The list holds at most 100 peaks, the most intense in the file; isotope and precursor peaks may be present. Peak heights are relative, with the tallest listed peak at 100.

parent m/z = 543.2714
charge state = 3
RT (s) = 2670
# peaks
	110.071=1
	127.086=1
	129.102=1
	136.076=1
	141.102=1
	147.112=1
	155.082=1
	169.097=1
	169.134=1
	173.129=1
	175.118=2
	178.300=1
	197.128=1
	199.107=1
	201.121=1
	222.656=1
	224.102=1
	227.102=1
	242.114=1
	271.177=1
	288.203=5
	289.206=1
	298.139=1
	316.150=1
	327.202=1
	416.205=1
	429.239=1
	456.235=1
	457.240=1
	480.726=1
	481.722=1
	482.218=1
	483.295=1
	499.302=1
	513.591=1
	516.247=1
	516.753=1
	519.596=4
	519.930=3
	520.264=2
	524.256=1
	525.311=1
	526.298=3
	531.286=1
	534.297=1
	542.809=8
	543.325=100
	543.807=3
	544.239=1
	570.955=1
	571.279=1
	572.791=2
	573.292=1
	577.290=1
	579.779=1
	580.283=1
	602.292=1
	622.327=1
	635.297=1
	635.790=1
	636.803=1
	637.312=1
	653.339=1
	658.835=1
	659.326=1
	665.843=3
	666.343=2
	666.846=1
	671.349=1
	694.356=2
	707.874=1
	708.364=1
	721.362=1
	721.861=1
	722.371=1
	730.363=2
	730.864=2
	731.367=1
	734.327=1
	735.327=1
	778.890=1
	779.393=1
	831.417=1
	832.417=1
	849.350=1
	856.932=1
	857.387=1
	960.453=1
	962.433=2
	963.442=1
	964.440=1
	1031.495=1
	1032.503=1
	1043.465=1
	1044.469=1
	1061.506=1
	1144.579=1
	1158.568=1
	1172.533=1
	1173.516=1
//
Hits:
- APESVLAEHYQDLR (confident)
Theoretical neutral mass: 1626.8002 Da; Bonds covered: 12 of 13; Source protein: Nucleoside diphosphate kinase, mitochondrial (NME4, O00746); Location: 76-89; Observed mass: 1626.792 Da; Termini: one end was not made by the enzyme; Order not fixed by the main ion series: Q11-D12
Fragment matches: 110.071 -> imm. H, 136.076 -> imm. Y, 141.102 -> a2, 169.097 -> b2, 175.118 -> y1, 199.107 -> int PE-CO, 227.102 -> int PE, 271.177 -> y2-NH3, 288.203 -> y2, 289.206 -> y2 isotope, 298.139 -> b3, 316.150 -> int ESV, 416.205 -> y6 2+, 480.726 -> y7 2+, 516.247 -> y8 2+, 516.753 -> y8 2+ isotope, 519.596 -> y13 3+, 519.930 -> y13 3+ isotope, 520.264 -> y13 3+ 2nd isotope, 531.286 -> y4, 572.791 -> y9 2+, 573.292 -> y9 2+ isotope, 622.327 -> y10 2+, 665.843 -> y11 2+, 666.343 -> y11 2+ isotope, 666.846 -> y11 2+ 2nd isotope, 694.356 -> y5, 721.362 -> y12-H2O 2+, 721.861 -> y12-H2O 2+ isotope, 730.363 -> y12 2+, 730.864 -> y12 2+ isotope, 731.367 -> y12 2+ 2nd isotope, 778.890 -> y13 2+, 779.393 -> b8-H2O, 831.417 -> y6, 832.417 -> y6 isotope, 960.453 -> y7, 1031.495 -> y8, 1032.503 -> y8 isotope, 1144.579 -> y9

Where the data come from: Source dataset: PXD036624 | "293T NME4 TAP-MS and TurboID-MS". Sampled organism(s): Homo sapiens. Recorded for this sample: strain: HEK293T; material: cells; treatment: bait: NME4. The protease here was trypsin. Spectra were recorded on Q Exactive HF using HCD fragmentation.